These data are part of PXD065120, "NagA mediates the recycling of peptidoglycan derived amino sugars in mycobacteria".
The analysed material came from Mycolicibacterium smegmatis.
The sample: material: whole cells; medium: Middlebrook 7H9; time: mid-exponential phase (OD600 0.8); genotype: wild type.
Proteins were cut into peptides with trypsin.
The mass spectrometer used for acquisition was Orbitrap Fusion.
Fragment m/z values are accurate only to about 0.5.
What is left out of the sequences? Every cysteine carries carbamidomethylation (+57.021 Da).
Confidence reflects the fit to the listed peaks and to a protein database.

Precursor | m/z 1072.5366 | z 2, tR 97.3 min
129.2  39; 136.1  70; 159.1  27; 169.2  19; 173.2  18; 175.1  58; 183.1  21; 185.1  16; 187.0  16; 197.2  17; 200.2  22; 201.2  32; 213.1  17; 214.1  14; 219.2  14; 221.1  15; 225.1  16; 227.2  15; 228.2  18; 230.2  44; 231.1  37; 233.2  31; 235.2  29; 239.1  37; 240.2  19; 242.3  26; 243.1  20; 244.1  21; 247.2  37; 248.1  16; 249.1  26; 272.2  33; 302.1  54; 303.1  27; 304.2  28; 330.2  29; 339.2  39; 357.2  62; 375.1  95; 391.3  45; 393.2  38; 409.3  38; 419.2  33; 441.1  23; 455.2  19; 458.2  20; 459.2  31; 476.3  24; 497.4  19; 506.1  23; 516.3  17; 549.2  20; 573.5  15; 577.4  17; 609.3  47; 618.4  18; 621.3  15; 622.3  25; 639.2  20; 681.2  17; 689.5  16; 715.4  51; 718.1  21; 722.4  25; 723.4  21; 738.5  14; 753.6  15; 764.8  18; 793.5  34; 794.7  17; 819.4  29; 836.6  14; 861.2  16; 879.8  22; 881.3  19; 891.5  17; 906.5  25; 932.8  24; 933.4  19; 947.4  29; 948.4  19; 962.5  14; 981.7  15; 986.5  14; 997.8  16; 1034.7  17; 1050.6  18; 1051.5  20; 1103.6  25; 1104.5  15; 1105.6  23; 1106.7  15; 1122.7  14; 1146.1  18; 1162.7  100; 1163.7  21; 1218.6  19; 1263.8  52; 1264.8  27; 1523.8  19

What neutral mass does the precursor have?
First m/z − 1.00728, then × 2: 2143.059 Da.

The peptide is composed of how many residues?
19 residues long.

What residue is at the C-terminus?
Arginine, symbol R.

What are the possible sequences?
YTQLDPYTGAQLALAEAYR
Certainty: firm

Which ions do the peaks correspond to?
y11: 1162.7
b3-H2O: 375.1
y1: 175.1
y12: 1263.8
y5: 609.3
y3-H2O: 391.3
y3: 409.3
b3: 393.2
b2-H2O: 247.2
y7: 793.5
y12 13C: 1264.8
y8: 906.5
y6: 722.4
y10: 1105.6
y11 13C: 1163.7
y14: 1523.8
b7: 881.3
y9: 1034.7
b5: 621.3
y10 13C: 1106.7

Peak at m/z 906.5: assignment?
The ion y8 gives the peak at m/z 906.5; it corresponds to the last 8 residues (LALAEAYR), charge 1+.

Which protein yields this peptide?
Phosphoribosylformylglycinamidine synthase subunit PurL (purL, I7GEW9), residues 491 to 509.

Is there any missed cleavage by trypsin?
No.

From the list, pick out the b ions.
b3, b5 and b7.